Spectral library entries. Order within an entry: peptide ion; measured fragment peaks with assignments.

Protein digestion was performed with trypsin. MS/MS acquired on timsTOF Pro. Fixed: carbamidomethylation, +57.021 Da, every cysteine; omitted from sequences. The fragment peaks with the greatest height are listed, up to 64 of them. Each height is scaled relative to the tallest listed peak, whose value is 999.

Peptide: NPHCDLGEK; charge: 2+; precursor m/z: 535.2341
244.114; 76,
276.153; 73 [y2],
280.077; 105,
315.100; 341,
332.133; 95 [b3-NH3],
334.136; 83,
372.113; 77,
375.212; 84,
395.109; 196,
414.117; 222,
415.178; 96 [int DLGE],
425.170; 100,
429.687; 999 [y7++],
435.185; 76,
436.150; 108,
446.163; 105 [int CDLG],
446.253; 377 [y4],
452.233; 101,
457.210; 77,
470.207; 80,
478.218; 73 [y8++],
478.721; 173,
479.652; 75,
480.180; 145,
488.193; 81,
488.694; 90,
492.206; 88,
496.156; 115,
503.567; 80,
508.195; 104,
508.709; 87,
519.204; 141,
523.246; 91,
527.227; 153,
547.169; 78,
583.214; 129,
583.228; 134,
606.200; 89 [b5-H2O],
624.213; 100 [b5],
659.286; 79,
661.233; 129,
684.268; 411,
704.276; 83 [y6-NH3],
706.915; 80,
706.949; 133,
712.235; 100,
712.269; 94,
721.315; 662 [y6],
722.250; 128,
728.229; 85,
729.288; 103,
731.293; 111,
767.367; 78,
778.280; 87,
794.314; 128 [b7],
845.308; 86,
845.345; 109,
852.368; 88,
858.364; 314 [y7],
859.383; 94,
861.305; 98,
868.355; 86,
924.359; 83,
959.380; 82
Reliability: 99%

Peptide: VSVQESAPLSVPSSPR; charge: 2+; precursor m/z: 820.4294
272.167; 68 [y2],
315.165; 46 [int SVQ],
316.138; 32,
328.862; 29,
359.187; 42,
414.226; 57 [b4],
416.173; 52 [int QESA],
433.240; 38,
444.208; 56 [int SVQE],
446.233; 40 [y4],
469.226; 34,
484.254; 29,
487.247; 59,
513.221; 34,
515.240; 74,
525.257; 65 [b5-H2O],
543.262; 37,
543.282; 999 [b5],
566.250; 91,
569.265; 36,
584.274; 33,
602.265; 40,
612.298; 124 [b6-H2O],
630.301; 84 [b6],
631.309; 122,
632.302; 33,
641.335; 30,
642.352; 139 [y6],
655.334; 47,
665.317; 57,
667.319; 35,
678.346; 139,
681.302; 31,
683.328; 194 [b7-H2O],
701.340; 199 [b7],
706.877; 28,
714.336; 34,
715.799; 30,
718.879; 36 [y14-NH3++],
725.373; 43,
726.374; 50,
727.875; 52,
729.378; 136 [y7],
730.365; 44,
766.258; 30,
770.897; 40 [y15++],
771.278; 33,
775.785; 31,
800.360; 30,
811.413; 47 [p-H2O++],
812.411; 77,
813.396; 34,
822.379; 34,
883.486; 35,
923.496; 35,
939.515; 956 [y9],
980.499; 32 [b10-H2O],
1010.553; 161 [y10],
1079.562; 144 [b11-H2O],
1080.548; 113 [b11-NH3],
1097.580; 283 [b11],
1227.613; 32,
1227.638; 44,
1354.663; 30 [y13]
Reliability: 99%

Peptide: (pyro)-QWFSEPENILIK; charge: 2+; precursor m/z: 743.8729
226.079; 34,
260.187; 78,
298.114; 49 [b2],
300.125; 37,
313.147; 99,
328.122; 40,
341.129; 38,
341.141; 33 [int PEN],
367.133; 49,
373.274; 57 [y3],
409.199; 52,
445.180; 219 [b3],
454.228; 50,
455.213; 32,
456.231; 50,
459.111; 31,
480.754; 42,
486.362; 37 [y4],
489.290; 48,
504.218; 48,
514.202; 180 [b4-H2O],
534.224; 33,
554.639; 39,
556.300; 67,
565.248; 90,
567.308; 152 [int PENIL],
568.303; 70,
586.802; 38 [y10-NH3++],
598.362; 35,
600.393; 70 [y5],
602.400; 41,
635.282; 43,
635.366; 40,
643.239; 65 [b5-H2O],
663.364; 64,
665.362; 37,
680.390; 165 [int PENILI],
696.335; 34,
715.372; 35,
730.447; 45,
746.852; 39,
797.520; 39,
799.368; 34,
811.487; 33,
826.451; 39,
826.491; 999 [y7],
827.460; 46,
828.527; 49,
829.512; 42,
829.930; 53,
837.248; 48,
868.465; 59,
955.539; 72 [y8],
955.557; 56,
956.529; 60,
957.538; 67,
986.397; 32,
986.472; 45,
991.760; 61,
1006.538; 46,
1025.555; 32 [y9-NH3],
1042.568; 222 [y9],
1044.548; 67,
1044.568; 42
Reliability: 99%